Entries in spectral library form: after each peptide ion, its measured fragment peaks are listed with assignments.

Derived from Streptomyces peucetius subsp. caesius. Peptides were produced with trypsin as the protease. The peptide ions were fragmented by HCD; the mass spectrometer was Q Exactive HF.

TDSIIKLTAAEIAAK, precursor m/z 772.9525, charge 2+
    110.072; 2599
    120.081; 1688
    129.102; 10000 = y(1)-H2O
    130.086; 2266 = y(1)-NH3
    136.076; 2550
    143.118; 737
    147.113; 4035 = y(1)
    158.092; 815
    169.097; 897
    171.113; 727
    173.129; 1701
    175.119; 3417
    185.128; 773 = int. IA
    185.165; 4286
    186.087; 759
    197.128; 1095 = int. LT-H2O
    200.139; 1154 = y(2)-H2O
    201.123; 1497 = y(2)-NH3
    213.159; 2026
    215.139; 1662 = int. LT
    217.082; 2398 = b(2)
    218.150; 3004 = y(2)
    228.135; 1830
    235.110; 712
    242.186; 1880 = int. IK
    243.133; 979 = int. EI
    244.166; 3179
    258.108; 873
    286.104; 4451 = b(3)-H2O
    289.188; 2524 = y(3)
    299.171; 1492
    304.114; 4771 = b(3)
    361.243; 829
    371.192; 2089
    389.203; 1437 = a(4)
    399.186; 3869 = b(4)-H2O
    402.272; 1167 = y(4)
    417.197; 2956 = b(4)
    486.256; 1007
    512.270; 775 = b(5)-H2O
    530.286; 1069 = b(5)
    531.310; 1151 = y(5)
    614.344; 840
    664.909; 722 = y(13)(2+)
    665.426; 1115
    673.388; 1411 = y(7)
    727.440; 1331
    728.434; 1000
    755.424; 897
    798.468; 813
    850.545; 842
    887.521; 4074 = y(9)
    905.525; 1134
    916.450; 766
    1004.596; 896
    1015.615; 3947 = y(10)
    1017.604; 737
    1075.605; 814
    1128.701; 2160 = y(11)
    1143.627; 1452 = b(11)
    1146.662; 996
    1273.726; 1133
    1301.736; 1387
    1332.740; 1888
Probability: 99%

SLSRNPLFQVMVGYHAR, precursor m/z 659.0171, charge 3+
    136.076; 6074 = imm. Y
    157.134; 1558
    159.092; 1956
    165.103; 1231
    169.097; 1245
    171.113; 1193
    173.129; 5601 = a(2)
    175.119; 6167 = y(1)
    183.113; 1337 = b(2)-H2O
    183.149; 2366 = int. PL-CO
    185.128; 1417
    197.128; 1377
    199.071; 1155
    199.180; 1364
    200.140; 1110
    201.124; 4209 = b(2)
    203.121; 1759
    211.144; 1466 = int. PL
    215.139; 1620
    216.098; 1777
    246.157; 4897 = y(2)
    248.138; 3967 = int. FQ-CO
    251.149; 2607
    272.172; 1614
    276.134; 5254 = int. FQ
    301.510; 1946
    328.180; 1332 = b(6)(2+)
    370.725; 5137
    398.202; 1232
    444.258; 1959 = b(4)
    447.152; 2708
    472.261; 1368
    475.261; 1630
    476.271; 1257
    518.307; 1814
    522.285; 1799 = b(9)(2+)
    546.298; 5928
    558.299; 5342 = b(5)
    603.300; 9229 = y(5)
    675.366; 1284
    682.370; 1692
    686.405; 2391
    694.360; 1218
    702.369; 7568 = y(6)
    708.396; 1511
    716.405; 7202
    740.440; 2086 = a(7)
    768.437; 6162 = b(7)
    829.488; 1274
    833.408; 10000 = y(7)
    861.465; 1265
    866.487; 1262
    887.500; 1296
    899.489; 2074
    915.508; 4272 = b(8)
    932.480; 3875 = y(8)
    1015.554; 1146
    1043.553; 4902
    1060.540; 2566 = y(9)
    1089.564; 1172
    1114.627; 1646
    1142.626; 1136 = b(10)
    1149.604; 2488
    1207.605; 1990 = y(10)
Probability: 99%

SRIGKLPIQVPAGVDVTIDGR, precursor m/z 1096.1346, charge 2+
    157.108; 192 = y(1)-H2O
    158.093; 423 = y(1)-NH3
    175.119; 717 = y(1)
    215.114; 422 = y(2)-NH3
    227.114; 484 = b(2)-NH3
    228.135; 588 = int. QV
    232.141; 10000 = y(2)
    261.156; 209
    274.017; 298
    274.051; 222
    274.141; 366
    274.179; 256
    274.270; 212
    301.488; 248
    301.528; 307
    347.168; 244 = y(3)
    391.198; 691
    471.294; 267
    498.186; 268
    529.300; 289
    542.341; 500 = b(5)
    561.299; 260 = y(5)
    610.405; 222
    627.433; 204 = a(6)
    637.416; 308 = b(6)-H2O
    638.396; 387 = b(6)-NH3
    655.429; 559 = b(6)
    660.369; 3701 = y(6)
    731.371; 257
    738.346; 304
    766.452; 201 = b(15)(2+)
    871.479; 348
    933.454; 415
    977.554; 251
    1043.551; 292
    1064.701; 504 = a(10)
    1066.117; 222
    1066.619; 333
    1069.578; 900
    1074.115; 332
    1075.127; 360
    1075.648; 379
    1078.606; 233
    1087.127; 1177 = precursor-H2O(2+)
    1087.626; 2061 = precursor-NH3(2+)
    1092.690; 454 = b(10)
    1098.119; 858
    1099.569; 817 = y(11)
    1100.589; 433
    1145.538; 205
    1198.634; 216 = y(12)
    1364.683; 201
    1461.739; 1207
    1475.688; 773
    1531.899; 2550 = b(15)
    1536.834; 1448 = y(15)
    1631.944; 198
    1943.095; 193 = b(19)-NH3
    1948.114; 208 = y(19)
    1960.133; 4076 = b(19)
    1963.158; 500
    2018.157; 256
    2035.167; 197
    2036.160; 293
Probability: 99%

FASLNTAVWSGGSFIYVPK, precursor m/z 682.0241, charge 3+
    145.060; 530 = int. SG
    147.113; 1527 = y(1)
    159.092; 10000 = imm. W
    169.134; 462
    170.061; 740
    173.092; 391 = int. TA
    173.129; 922 = int. SL-CO
    175.120; 1147
    184.073; 458 = int. SGG-H2O
    187.087; 1179
    191.117; 2069 = a(2)
    197.331; 439
    201.124; 1091 = int. SL
    202.083; 558 = int. SGG
    207.112; 446
    216.098; 1384 = int. NT
    219.113; 1265 = b(2)
    226.156; 1205 = y(2)-H2O
    233.164; 735 = int. FI-CO
    244.166; 7622 = y(2)
    261.159; 782 = int. FI
    274.121; 753 = int. WS
    284.125; 1174
    288.137; 987 = b(3)-H2O
    297.158; 454 = int. SLN-H2O
    301.502; 1248
    301.539; 447
    306.146; 677 = b(3)
    315.167; 421 = int. SLN
    343.235; 938 = y(3)
    387.208; 510
    389.225; 485
    398.202; 664
    401.216; 659 = b(4)-H2O
    424.225; 1042 = int. FIY
    452.224; 646
    469.246; 685
    506.295; 1458 = y(4)
    598.299; 563
    599.278; 546
    610.322; 560
    616.308; 1033 = b(6)-H2O
    617.315; 1726
    687.349; 912 = b(7)-H2O
    688.343; 774
    694.320; 724
    730.399; 1351
    766.453; 721 = y(6)
    804.411; 604
    910.505; 870 = y(8)
    914.394; 613
    967.519; 1270 = y(9)
    1054.559; 1952 = y(10)
    1112.566; 562
    1223.609; 581 = y(11)-NH3
    1326.329; 476
Probability: 99%

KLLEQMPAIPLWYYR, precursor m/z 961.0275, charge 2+
    136.075; 246 = imm. Y
    159.092; 249 = imm. W
    169.097; 365 = int. PA
    175.119; 720 = y(1)
    183.149; 337
    195.113; 331
    197.129; 238
    197.165; 1008
    199.181; 216 = int. LL-CO
    212.139; 385
    213.124; 236
    214.192; 226 = a(2)
    215.120; 219
    217.118; 231
    224.176; 487 = b(2)-H2O
    225.160; 254 = b(2)-NH3
    227.175; 309 = int. LL
    242.185; 434 = b(2)
    243.134; 410 = int. LE
    258.108; 524 = int. EQ
    260.107; 345 = int. QM
    282.181; 288 = int. PAI
    301.524; 332
    325.225; 229
    327.276; 247 = a(3)
    337.260; 833 = b(3)-H2O
    338.182; 294 = y(2)
    339.201; 333
    353.219; 429
    355.272; 551 = b(3)
    356.220; 251 = int. LLE
    371.193; 1295 = int. LEQ
    397.223; 269 = int. PLW
    466.302; 373 = b(4)-H2O
    501.245; 432 = y(3)
    502.241; 480
    594.359; 220 = b(5)-H2O
    595.352; 340 = b(5)-NH3
    597.348; 258
    612.371; 362 = b(5)
    650.393; 241
    667.414; 693
    687.323; 290 = y(4)
    708.370; 222
    715.415; 308 = a(6)
    725.394; 381 = b(6)-H2O
    726.396; 417
    743.411; 861 = b(6)
    880.435; 406 = y(6)-NH3
    897.464; 3130 = y(6)
    899.459; 299
    1010.537; 518 = y(7)
    1024.589; 470 = b(9)
    1081.577; 600 = y(8)
    1178.637; 10000 = y(9)
    1179.946; 234
    1309.678; 2438 = y(10)
    1420.719; 508 = y(11)-NH3
    1421.703; 350
    1437.736; 1351 = y(11)
    1439.720; 415
    1566.784; 1396 = y(12)
    1679.865; 843 = y(13)
    1792.934; 365 = y(14)
Probability: 99%